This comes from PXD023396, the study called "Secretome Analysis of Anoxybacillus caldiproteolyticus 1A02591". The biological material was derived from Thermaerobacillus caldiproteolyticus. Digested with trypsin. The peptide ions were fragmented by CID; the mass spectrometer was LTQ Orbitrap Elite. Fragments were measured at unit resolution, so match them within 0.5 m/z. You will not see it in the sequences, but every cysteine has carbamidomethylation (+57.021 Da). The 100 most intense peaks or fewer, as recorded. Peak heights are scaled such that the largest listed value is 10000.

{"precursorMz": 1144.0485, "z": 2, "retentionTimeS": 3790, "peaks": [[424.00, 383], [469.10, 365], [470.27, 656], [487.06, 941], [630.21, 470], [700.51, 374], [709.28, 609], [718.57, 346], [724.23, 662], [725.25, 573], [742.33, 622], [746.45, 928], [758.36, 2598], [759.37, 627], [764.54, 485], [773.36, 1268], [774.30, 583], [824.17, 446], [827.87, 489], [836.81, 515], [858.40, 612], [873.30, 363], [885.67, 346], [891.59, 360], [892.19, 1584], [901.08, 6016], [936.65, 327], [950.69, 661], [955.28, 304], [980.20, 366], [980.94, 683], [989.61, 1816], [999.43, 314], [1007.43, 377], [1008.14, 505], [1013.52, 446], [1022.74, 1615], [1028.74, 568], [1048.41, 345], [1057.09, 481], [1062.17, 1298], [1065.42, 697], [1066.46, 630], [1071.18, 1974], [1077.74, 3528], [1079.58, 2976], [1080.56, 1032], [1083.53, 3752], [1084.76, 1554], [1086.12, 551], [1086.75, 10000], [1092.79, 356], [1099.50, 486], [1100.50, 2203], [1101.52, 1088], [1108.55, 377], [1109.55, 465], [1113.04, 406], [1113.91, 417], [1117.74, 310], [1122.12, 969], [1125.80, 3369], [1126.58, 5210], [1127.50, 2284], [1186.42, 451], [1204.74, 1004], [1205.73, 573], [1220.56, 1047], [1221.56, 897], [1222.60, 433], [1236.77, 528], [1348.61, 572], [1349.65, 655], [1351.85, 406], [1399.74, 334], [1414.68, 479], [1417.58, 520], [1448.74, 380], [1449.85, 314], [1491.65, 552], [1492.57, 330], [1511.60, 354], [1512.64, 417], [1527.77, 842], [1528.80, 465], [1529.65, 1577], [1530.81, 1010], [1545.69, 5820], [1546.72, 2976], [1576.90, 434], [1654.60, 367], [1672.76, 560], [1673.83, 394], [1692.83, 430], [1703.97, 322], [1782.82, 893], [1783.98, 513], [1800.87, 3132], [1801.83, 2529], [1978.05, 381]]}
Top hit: DGTNVPGTPPMHPLDRYEYK
Assignment confidence: 0.99
Modified residues: none | Formula: C101H151N27O32S | Monoisotopic mass: 2286.0739 Da | Precursor error: +3.7 ppm | Share of listed intensity explained: 56% | Observed mass: 2286.082 Da | Residues the ladder does not order: G2-T3, N4-V5, P6-T8, P10-M11, P13-L14, R16-E18
Assigned peaks:
758.36,y5
873.30,y6
1083.53,y8
1220.56,y9
1448.74,y11
1545.69,y12
773.36,y12++
1800.87,y15
901.08,y15++
1007.43,y17++
1086.75,y19++
487.06,b5
742.33,b8
1414.68,b14
1529.65,b15
989.61,b18++
1071.18,b19++
1065.42,y8-H2O
1527.77,y12-H2O
1782.82,y15-H2O
892.19,y15-H2O++
1077.74,y19-H2O++
469.10,b5-H2O
470.27,b5-NH3
724.23,b8-H2O
1186.42,b12-H2O
1511.60,b15-H2O
1512.64,b15-NH3
759.37,y5 13C
1221.56,y9 13C
1449.85,y11 13C
1528.80,y12-H2O 13C
1530.81,b15 13C
1546.72,y12 13C
1783.98,y15-H2O 13C
1801.83,y15 13C